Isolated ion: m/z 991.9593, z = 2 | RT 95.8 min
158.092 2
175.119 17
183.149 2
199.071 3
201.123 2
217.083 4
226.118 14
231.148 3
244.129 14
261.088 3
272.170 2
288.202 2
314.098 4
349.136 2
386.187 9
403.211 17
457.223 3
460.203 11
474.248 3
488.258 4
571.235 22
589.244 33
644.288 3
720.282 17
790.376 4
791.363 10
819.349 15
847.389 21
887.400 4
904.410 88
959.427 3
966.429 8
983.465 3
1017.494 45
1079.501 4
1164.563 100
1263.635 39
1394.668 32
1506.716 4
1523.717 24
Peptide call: DTDKEMVFIGGGAGMAPMR
Probability correct: 0.99
PTMs: none
Calculated mass: 1981.9060 Da
Backbone bonds with an ion: 12 of 18
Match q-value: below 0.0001
From protein: Na(+)-translocating NADH-quinone reductase subunit F (nqrF, Q5LLL7)
Location: 269-287
Precursor neutral mass: 1981.904 Da
Order not shown by the fragments: D1-T2, D3-K4, G12-M15, P17-M18
Identified fragments: y12 1164.56, y10 904.41, y11 1017.49, y13 1263.64, b5 589.24, y14 1394.67, y15 1523.72, b5-H2O 571.24, y9 847.39, b6 720.28, y1 175.12, y3 403.21, b7 819.35, internal DK 244.13, b4 460.20, a7 791.36, y3-NH3 386.19, b8 966.43, y8 790.38, b9 1079.50, b3-H2O 314.10, b2 217.08, y4 474.25, b2-H2O 199.07, internal EM 261.09, y4-NH3 457.22, y1-NH3 158.09

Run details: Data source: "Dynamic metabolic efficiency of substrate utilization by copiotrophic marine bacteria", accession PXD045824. Species in the dataset: Alteromonas macleodii and Ruegeria pomeroyi DSS-3. Enzyme: trypsin. Instrument | Orbitrap Fusion.